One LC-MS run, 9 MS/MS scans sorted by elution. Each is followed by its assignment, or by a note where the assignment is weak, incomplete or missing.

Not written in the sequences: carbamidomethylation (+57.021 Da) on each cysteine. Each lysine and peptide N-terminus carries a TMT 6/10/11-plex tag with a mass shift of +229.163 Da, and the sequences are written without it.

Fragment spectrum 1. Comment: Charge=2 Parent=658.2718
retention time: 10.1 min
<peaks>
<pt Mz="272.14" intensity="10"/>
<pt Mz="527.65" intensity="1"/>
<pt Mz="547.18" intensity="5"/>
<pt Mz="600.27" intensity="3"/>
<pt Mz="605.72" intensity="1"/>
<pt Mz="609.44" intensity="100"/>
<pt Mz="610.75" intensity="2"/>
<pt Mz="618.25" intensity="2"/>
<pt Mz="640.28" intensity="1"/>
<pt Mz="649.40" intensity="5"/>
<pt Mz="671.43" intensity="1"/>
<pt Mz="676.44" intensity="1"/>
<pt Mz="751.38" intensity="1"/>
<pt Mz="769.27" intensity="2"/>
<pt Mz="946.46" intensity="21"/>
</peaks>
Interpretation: DSDESNS[Phospho]PR, 0.80 / DSDES[Phospho]NSPR, 0.10
Too few site-determining ions to place the modification firmly.
What each peak is (best match):
272.14	y2
547.18	b3
609.44	p-H3PO4(2+)
649.40	p-H2O(2+)
671.43	y6-H3PO4
946.46	b7-H3PO4

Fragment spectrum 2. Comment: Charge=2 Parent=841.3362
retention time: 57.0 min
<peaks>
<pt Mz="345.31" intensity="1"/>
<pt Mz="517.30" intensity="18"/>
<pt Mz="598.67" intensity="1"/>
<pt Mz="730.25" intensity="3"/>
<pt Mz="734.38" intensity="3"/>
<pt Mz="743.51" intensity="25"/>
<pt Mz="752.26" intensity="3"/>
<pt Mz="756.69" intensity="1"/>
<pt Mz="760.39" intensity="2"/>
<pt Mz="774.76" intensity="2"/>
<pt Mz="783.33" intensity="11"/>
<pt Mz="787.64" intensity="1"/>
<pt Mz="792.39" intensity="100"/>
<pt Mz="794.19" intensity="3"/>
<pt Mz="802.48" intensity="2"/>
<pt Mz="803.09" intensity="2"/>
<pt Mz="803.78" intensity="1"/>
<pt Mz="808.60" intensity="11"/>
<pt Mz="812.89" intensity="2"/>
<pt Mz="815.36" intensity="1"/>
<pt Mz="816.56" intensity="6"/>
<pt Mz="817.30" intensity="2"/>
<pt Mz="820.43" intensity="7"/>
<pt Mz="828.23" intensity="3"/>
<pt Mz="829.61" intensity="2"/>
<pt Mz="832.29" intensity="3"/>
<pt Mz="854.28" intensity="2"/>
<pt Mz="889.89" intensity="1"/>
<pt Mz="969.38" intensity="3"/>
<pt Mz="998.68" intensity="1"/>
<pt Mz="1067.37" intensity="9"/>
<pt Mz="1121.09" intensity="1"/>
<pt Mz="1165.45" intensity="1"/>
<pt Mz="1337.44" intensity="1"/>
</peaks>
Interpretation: DGDS[Phospho]GSLGS[Phospho]PSASR, 0.25 / DGDSGS[Phospho]LGS[Phospho]PSASR, 0.20 / DGDSGS[Phospho]LGSPSAS[Phospho]R, 0.15 / DGDSGS[Phospho]LGSPS[Phospho]ASR, 0.10 / none of these, 0.30
Too few site-determining ions to place the modification firmly.
What each peak is (best match):
517.30	y5 or b3
730.25	b6-H3PO4
792.39	p-H3PO4(2+)
828.23	b6
832.29	p-H2O(2+)
1067.37	y11-H3PO4 or b9-H3PO4

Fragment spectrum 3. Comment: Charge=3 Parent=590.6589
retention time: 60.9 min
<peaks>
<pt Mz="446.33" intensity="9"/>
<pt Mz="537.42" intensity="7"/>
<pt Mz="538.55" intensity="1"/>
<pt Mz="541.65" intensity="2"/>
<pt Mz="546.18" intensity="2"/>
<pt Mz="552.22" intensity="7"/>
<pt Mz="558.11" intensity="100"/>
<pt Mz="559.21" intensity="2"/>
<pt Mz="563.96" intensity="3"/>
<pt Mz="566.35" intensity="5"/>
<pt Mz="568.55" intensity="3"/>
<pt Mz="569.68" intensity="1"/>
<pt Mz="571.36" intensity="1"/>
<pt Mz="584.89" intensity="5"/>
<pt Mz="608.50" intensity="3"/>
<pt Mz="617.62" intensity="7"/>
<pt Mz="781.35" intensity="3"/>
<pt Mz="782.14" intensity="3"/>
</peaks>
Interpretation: VALAAGS[Phospho]PTRPPPAR, 0.85 / none of these, 0.15
What each peak is:
446.33	y8(2+)
537.42	y5
538.55	y5 13C
558.11	p-H3PO4(3+)
566.35	b4-H2O
568.55	b10-H3PO4(2+)
781.35	b7-H3PO4

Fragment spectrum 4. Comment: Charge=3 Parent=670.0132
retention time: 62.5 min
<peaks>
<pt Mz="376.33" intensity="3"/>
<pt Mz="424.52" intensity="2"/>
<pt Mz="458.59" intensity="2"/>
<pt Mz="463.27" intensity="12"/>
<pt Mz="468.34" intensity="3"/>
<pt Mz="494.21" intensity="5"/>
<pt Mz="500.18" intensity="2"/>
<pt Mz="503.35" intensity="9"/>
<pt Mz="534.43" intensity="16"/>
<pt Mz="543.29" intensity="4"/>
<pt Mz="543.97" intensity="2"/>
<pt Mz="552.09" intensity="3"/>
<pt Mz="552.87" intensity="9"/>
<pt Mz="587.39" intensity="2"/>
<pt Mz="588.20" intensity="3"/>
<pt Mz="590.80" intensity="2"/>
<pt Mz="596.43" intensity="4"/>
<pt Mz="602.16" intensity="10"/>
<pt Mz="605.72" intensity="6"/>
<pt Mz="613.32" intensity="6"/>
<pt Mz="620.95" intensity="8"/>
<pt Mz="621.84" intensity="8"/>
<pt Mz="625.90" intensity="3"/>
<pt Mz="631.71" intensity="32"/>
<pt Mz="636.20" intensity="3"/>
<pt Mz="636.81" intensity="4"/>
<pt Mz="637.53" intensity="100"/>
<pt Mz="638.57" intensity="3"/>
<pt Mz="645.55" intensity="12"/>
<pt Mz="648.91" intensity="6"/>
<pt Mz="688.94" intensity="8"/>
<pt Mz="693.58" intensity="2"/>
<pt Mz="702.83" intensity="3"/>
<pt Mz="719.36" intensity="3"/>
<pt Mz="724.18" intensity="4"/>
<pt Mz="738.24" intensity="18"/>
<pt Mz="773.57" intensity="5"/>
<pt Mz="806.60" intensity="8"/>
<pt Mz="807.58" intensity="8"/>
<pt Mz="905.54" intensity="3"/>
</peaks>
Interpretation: S[Phospho]NSLPHSAVSNAASK, 0.60 / SNS[Phospho]LPHSAVSNAASK, 0.30 / SNSLPHS[Phospho]AVSNAASK, 0.05
Too few site-determining ions to place the modification firmly.
What each peak is (best match):
376.33	y1
424.52	b6-H3PO4(2+)
463.27	y2
503.35	b8-H3PO4(2+)
534.43	y3
596.43	b10-H3PO4(2+)
602.16	b9(2+)
637.53	p-H3PO4(3+)
645.55	b10(2+)
688.94	b12-H3PO4(2+)
738.24	b12(2+)
773.57	b13(2+)
806.60	y6 or y14(2+)
905.54	y7

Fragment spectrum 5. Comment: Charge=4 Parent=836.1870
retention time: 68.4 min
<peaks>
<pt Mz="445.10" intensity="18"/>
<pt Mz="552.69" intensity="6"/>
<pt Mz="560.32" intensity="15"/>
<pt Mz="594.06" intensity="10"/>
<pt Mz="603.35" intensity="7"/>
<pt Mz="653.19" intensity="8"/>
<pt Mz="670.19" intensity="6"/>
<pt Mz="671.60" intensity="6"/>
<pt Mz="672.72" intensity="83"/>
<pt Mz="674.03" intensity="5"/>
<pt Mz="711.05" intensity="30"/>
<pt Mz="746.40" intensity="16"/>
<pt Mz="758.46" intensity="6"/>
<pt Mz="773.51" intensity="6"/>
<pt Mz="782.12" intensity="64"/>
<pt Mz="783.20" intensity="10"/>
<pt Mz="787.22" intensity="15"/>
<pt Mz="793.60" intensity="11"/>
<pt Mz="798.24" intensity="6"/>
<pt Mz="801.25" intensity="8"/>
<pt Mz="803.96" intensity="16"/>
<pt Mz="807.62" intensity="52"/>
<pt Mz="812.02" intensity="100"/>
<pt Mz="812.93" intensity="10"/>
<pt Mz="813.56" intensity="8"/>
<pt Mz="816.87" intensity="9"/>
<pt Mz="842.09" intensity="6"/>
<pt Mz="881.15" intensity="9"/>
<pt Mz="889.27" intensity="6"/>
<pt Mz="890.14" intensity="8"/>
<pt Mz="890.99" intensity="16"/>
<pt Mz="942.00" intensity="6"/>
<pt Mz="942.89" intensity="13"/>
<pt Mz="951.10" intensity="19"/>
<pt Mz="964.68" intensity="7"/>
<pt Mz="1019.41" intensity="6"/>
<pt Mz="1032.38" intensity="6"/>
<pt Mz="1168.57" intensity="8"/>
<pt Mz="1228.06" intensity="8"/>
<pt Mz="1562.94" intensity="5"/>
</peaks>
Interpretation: KEGDGSATTDAAPATS[Phospho]PKAEEPSK, 0.90 / KEGDGSATTDAAPAT[Phospho]SPKAEEPSK, 0.10
Too few site-determining ions to place the modification firmly.
What each peak is (best match):
560.32	y3
594.06	y12(3+) or b8-H2O(2+)
653.19	b9(2+)
672.72	y8(2+)
711.05	b10(2+)
746.40	b11(2+)
773.51	b3
782.12	b12(2+)
812.02	p-H3PO4(4+)
889.27	y6
951.10	b16-H3PO4(2+)
1019.41	y15(2+)
1032.38	b6
1228.06	y20(2+)
1562.94	b12

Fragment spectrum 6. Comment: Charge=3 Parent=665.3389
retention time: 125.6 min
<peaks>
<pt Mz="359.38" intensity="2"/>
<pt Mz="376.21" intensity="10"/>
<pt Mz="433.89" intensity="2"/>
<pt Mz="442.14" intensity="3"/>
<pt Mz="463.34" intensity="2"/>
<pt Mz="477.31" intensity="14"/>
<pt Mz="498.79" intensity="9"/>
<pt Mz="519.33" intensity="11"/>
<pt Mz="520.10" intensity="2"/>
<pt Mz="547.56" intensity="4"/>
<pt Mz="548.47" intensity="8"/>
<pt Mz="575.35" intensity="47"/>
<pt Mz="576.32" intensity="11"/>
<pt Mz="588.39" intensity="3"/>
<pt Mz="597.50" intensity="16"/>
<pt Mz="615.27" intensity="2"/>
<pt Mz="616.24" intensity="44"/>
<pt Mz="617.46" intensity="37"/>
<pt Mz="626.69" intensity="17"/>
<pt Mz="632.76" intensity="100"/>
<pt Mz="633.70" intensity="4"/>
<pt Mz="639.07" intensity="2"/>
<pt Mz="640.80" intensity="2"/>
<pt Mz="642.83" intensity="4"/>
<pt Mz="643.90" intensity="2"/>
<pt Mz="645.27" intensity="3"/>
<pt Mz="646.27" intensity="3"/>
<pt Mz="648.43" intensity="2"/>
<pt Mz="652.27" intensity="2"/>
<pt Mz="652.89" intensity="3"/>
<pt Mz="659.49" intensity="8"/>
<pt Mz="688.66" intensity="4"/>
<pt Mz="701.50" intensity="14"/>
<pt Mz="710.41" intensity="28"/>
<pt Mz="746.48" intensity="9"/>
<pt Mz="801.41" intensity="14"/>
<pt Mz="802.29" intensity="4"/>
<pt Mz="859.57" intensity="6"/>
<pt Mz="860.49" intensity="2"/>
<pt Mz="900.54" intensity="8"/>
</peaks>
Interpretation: ETDPEVHLT[Phospho]WTK, 0.95 / ETDPEVHLTWT[Phospho]K, 0.05
Too few site-determining ions to place the modification firmly.
What each peak is (best match):
376.21	y1
477.31	y2
498.79	y6-H3PO4(2+)
519.33	b7(2+)
575.35	b3
576.32	b3 13C
588.39	y7-H2O(2+)
597.50	y7(2+)
632.76	p-H3PO4(3+)
652.89	y8-H2O(2+)
659.49	p-H2O(3+)
701.50	y9-H2O(2+)
710.41	y9(2+) or b10-H3PO4(2+)
746.48	y4-H3PO4
801.41	b5
802.29	b5 13C
859.57	y5-H3PO4
860.49	y5-H3PO4 13C
900.54	b6

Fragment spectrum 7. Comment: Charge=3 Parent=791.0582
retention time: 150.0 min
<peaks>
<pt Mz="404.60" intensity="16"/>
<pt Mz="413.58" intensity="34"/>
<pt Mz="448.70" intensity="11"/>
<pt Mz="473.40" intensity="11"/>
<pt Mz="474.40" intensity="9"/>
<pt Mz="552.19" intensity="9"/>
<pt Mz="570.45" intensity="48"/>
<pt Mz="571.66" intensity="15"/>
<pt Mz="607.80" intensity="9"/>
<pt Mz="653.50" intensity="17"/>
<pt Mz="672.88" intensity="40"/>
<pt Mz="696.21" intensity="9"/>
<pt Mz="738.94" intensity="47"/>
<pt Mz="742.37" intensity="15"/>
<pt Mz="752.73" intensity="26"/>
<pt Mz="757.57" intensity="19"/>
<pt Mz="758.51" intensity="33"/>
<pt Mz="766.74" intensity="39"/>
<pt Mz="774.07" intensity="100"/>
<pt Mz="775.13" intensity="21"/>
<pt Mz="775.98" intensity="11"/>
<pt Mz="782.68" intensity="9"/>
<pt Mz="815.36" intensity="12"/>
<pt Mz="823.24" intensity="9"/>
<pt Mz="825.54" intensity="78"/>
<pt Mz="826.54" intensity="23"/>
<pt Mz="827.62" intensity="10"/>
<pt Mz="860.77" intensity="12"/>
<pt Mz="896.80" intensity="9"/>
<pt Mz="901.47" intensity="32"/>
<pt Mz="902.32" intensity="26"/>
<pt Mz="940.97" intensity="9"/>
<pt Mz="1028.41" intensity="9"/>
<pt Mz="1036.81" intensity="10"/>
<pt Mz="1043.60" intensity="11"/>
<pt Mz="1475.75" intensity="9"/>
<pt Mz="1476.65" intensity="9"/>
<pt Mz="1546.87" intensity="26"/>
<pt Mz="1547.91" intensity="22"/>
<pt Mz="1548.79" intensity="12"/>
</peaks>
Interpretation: SQEY[Phospho]LLDEGMAPGTPPK, 0.85 / none of these, 0.15
What each peak is:
413.58	y6(2+)
473.40	y2
570.45	y3
607.80	y10(2+)
653.50	y4-H2O
672.88	b9(2+)
774.07	b11(2+)
825.54	y6
826.54	y6 13C
896.80	y7
901.47	b14(2+)
940.97	b15-H2O(2+)
1028.41	y16(2+)
1043.60	b6
1475.75	b10
1476.65	b10 13C
1546.87	b11
1547.91	b11 13C

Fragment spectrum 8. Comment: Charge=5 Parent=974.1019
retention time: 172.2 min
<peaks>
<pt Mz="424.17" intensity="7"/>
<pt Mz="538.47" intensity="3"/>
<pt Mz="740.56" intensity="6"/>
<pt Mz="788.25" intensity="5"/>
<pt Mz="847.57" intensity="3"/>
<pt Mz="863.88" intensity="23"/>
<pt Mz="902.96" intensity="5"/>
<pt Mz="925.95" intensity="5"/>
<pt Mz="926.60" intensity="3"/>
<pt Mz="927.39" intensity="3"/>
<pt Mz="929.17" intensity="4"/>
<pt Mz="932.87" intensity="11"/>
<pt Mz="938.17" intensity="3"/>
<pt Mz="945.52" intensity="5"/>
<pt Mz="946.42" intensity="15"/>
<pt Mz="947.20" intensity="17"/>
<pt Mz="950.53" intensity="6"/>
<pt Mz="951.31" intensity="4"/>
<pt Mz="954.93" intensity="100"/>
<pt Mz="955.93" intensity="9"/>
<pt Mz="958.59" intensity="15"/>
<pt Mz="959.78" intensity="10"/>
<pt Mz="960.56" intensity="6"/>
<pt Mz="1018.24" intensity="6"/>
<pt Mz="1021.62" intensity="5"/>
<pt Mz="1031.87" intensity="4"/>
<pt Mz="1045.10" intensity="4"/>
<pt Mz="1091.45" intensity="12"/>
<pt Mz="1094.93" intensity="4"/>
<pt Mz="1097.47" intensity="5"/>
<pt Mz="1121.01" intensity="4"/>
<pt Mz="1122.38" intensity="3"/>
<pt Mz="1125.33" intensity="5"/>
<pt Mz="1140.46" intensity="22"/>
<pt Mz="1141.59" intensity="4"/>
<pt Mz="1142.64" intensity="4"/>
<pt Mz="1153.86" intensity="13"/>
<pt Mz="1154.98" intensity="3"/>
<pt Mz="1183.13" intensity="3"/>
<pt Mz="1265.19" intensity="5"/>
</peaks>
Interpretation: GSYMEVEDNRS[Phospho]QVETEDLILKPGVVHVIDIDRGEEK, 0.40 / GS[Phospho]YMEVEDNRSQVETEDLILKPGVVHVIDIDRGEEK, 0.20 / GSYMEVEDNRSQVET[Phospho]EDLILKPGVVHVIDIDRGEEK, 0.20 / GSY[Phospho]MEVEDNRSQVETEDLILKPGVVHVIDIDRGEEK, 0.10
Too few site-determining ions to place the modification firmly.
What each peak is (best match):
538.47	y7(2+)
740.56	b11-H3PO4(2+)
847.57	y5
863.88	y19(3+)
902.96	b13(2+)
945.52	y6-NH3
946.42	y15(2+)
954.93	p-H3PO4(5+)
958.59	b14-H2O(2+)
1091.45	b17-H3PO4(2+) or y25-H2O(3+)
1125.33	y16(2+)
1140.46	b8
1141.59	b8 13C

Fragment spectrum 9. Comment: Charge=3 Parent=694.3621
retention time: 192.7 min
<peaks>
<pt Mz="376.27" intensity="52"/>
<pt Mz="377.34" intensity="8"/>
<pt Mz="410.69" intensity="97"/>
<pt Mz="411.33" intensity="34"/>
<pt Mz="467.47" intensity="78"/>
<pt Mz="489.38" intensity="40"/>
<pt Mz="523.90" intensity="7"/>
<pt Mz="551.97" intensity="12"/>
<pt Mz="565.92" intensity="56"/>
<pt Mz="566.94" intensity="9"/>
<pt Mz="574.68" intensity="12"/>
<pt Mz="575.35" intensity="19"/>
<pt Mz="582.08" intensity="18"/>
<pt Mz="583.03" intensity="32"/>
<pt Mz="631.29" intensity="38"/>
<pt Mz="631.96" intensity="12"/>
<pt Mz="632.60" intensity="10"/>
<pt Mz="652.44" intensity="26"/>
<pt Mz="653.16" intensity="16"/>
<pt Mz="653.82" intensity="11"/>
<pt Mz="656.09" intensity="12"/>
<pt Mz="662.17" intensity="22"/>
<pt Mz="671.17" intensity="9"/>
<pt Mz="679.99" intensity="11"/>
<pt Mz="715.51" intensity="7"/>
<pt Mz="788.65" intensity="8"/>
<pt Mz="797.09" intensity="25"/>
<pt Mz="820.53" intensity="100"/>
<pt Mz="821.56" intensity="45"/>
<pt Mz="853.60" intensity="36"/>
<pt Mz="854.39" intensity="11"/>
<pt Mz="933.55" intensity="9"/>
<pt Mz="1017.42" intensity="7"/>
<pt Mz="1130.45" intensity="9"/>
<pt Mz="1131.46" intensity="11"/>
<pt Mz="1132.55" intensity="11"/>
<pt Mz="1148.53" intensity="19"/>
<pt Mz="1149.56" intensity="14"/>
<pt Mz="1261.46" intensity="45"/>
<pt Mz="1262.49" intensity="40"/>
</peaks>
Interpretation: SVS[Phospho]TS[Phospho]PSILPAYLK, 0.45 / SVST[Phospho]S[Phospho]PSILPAYLK, 0.20 / S[Phospho]VSTS[Phospho]PSILPAYLK, 0.20 / SVS[Phospho]T[Phospho]SPSILPAYLK, 0.05 / none of these, 0.10
Too few site-determining ions to place the modification firmly.
What each peak is (best match):
376.27	y1
377.34	y1 13C
410.69	y5(2+)
467.47	y6(2+)
489.38	y2
523.90	y7(2+)
565.92	b8-H2O(2+)
574.68	b8(2+)
631.29	b9(2+)
652.44	y3
662.17	p-H3PO4(3+)
679.99	b10(2+)
715.51	b11(2+)
797.09	b12(2+)
820.53	y5
821.56	y5 13C
853.60	b13(2+)
933.55	y6
1017.42	b7-H2O
1130.45	b8-H2O
1148.53	b8
1149.56	b8 13C
1261.46	b9
1262.49	b9 13C

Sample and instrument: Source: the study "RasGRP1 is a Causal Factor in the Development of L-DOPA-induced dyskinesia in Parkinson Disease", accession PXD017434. Sample origin: Mus musculus. Striatum lysed in RIPA, acetone precipitated, reduced/alkylated, trypsin digested, TMT labelled and pooled; phosphopeptides enriched with Fe-NTA; nanoLC on PepMap C18 (240 min gradient), Orbitrap Fusion SPS-MS3. Sample conditions: material: striatum; treatment: L-DOPA; extract: phosphopeptide enrichment (Fe-NTA). The proteins underwent trypsin digestion. Tandem mass spectra were obtained on Orbitrap Fusion by means of CID fragmentation. Fragments were measured at unit resolution, so match them within 0.5 m/z.